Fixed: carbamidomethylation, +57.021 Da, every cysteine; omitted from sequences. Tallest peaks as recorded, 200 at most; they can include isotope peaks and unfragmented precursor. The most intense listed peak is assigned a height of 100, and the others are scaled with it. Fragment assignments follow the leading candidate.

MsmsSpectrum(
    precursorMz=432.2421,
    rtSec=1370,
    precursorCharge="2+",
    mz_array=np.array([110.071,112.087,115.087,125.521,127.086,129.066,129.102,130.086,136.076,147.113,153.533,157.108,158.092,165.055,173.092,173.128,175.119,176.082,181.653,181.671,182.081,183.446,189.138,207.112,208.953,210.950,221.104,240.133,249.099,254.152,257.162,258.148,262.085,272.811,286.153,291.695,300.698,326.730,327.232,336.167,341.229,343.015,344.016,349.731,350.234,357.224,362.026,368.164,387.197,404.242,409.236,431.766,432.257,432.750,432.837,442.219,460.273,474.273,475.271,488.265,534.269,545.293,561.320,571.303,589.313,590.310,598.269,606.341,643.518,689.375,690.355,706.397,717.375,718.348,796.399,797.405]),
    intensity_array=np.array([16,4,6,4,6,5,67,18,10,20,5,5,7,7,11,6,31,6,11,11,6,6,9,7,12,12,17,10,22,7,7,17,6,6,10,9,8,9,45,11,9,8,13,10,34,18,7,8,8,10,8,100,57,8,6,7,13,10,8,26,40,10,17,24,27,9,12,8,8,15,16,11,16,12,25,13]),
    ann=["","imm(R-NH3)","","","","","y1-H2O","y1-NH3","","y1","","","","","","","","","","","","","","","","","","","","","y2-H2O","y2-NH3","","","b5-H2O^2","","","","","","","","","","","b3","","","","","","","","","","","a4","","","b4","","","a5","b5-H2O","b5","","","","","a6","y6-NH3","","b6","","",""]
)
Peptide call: RSLMTQK (0.85)
Molecular formula: C35H66N12O11S
Explained intensity: 28%
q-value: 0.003
Measured neutral mass: 862.470 Da
Stretches of unproven order: R1-L3

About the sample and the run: This one is from Mycobacterium tuberculosis H37Rv. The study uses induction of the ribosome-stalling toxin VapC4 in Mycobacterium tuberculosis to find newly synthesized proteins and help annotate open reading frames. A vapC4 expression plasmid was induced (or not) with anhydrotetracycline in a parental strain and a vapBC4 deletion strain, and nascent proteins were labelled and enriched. Proteolytic enzyme: trypsin. Instrument used: Orbitrap Eclipse.